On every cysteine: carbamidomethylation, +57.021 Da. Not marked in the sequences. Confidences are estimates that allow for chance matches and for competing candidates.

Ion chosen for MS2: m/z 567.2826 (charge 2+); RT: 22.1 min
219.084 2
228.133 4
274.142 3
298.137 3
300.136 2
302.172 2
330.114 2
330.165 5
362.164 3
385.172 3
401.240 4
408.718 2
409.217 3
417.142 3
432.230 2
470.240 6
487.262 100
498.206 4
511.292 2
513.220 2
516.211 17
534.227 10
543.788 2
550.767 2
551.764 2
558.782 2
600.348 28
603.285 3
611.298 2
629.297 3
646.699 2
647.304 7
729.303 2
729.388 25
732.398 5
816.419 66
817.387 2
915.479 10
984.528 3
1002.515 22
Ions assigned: 487.26 y4; 600.35 y5; 729.39 y6; 816.42 y7; 408.72 y7^2+; 915.48 y8; 1002.52 y9; 219.08 b2; 534.23 b5; 647.30 b6; 470.24 y4-17; 984.53 y9-18; 300.14 b3-18; 516.21 b5-18; 629.30 b6-18; 558.78 precursor-17^2+; 274.14 SVS internal; 330.17 SEI internal
Candidate: MSVSEIPTNR (almost certain, 99%)
Modified residues: none
Molecular formula: C46H80N14O17S
Calculated mass: 1132.5547 Da
Bonds covered: 6 of 9
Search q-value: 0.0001

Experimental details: Source organism: Caulobacter vibrioides NA1000. The sample: strain: NA1000; medium: PYE. Cleaved with trypsin. Instrument for these spectra: timsTOF Pro.